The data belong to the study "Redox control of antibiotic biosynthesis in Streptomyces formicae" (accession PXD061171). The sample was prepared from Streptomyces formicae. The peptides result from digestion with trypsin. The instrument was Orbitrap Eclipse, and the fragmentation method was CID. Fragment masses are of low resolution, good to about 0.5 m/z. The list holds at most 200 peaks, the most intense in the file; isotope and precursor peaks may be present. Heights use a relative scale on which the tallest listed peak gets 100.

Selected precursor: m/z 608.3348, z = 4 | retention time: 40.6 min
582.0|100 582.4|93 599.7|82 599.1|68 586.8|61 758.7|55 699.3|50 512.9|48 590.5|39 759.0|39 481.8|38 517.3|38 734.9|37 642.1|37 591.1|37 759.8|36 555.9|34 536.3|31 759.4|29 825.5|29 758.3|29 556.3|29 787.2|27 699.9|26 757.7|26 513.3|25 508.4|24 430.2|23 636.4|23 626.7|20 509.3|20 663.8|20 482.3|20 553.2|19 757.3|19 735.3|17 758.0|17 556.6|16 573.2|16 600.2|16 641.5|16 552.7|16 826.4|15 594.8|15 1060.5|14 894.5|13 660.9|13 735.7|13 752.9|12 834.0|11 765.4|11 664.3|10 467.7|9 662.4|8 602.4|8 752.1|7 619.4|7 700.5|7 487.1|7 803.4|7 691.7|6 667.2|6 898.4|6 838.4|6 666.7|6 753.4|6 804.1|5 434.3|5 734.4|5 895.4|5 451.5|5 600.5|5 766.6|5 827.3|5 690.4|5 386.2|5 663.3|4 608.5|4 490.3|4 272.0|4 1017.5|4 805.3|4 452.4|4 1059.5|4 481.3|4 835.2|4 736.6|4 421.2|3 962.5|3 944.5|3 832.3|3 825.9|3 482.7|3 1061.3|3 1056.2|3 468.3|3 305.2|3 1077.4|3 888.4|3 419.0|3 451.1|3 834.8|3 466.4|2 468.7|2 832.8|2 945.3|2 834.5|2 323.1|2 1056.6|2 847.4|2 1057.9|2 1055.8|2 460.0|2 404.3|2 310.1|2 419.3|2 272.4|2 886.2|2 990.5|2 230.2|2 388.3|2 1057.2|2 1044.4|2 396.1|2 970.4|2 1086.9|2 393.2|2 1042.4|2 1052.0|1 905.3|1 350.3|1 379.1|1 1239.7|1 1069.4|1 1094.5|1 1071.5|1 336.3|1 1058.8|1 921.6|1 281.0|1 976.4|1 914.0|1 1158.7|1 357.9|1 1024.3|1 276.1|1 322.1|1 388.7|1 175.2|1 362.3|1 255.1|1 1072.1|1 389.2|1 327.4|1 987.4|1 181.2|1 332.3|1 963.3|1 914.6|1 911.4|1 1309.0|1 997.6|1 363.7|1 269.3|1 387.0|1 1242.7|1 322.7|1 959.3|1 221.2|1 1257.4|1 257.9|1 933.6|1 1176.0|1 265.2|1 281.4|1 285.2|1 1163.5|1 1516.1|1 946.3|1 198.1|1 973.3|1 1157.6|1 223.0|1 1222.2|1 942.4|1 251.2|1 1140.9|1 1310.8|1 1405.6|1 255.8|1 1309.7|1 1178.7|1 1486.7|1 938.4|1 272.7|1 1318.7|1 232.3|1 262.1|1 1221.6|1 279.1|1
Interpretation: [+304.2071]-ENGGYHAAK[+304.2071]EEQGK[+304.2071] - 99%
Error: -0.8 ppm
Matched intensity: 31%
Bond coverage: 10 of 13
Protein: Transcription elongation factor GreA (greA, A0A291QE87)
Measured neutral mass: 2429.310 Da
Residues whose order the peaks leave open: E1-G4
Assignments:
y1 451.5
b6++ 481.8
y2 508.4
b9+++ 512.9
b7++ 517.3
y9+++ 536.3
b8++ 553.2
b10+++ 556.3
y10+++ 590.5
b11+++ 599.1
y3 636.4
b12+++ 642.1
b4 662.4
b4 M+1 663.3
y6++ 663.8
y7++ 699.3
y8++ 734.9
y4 765.4
y9++ 803.4
b5 825.5
y5 894.5
y5 M+1 895.4
b6-H2O 944.5
b6 962.5
b6 M+1 963.3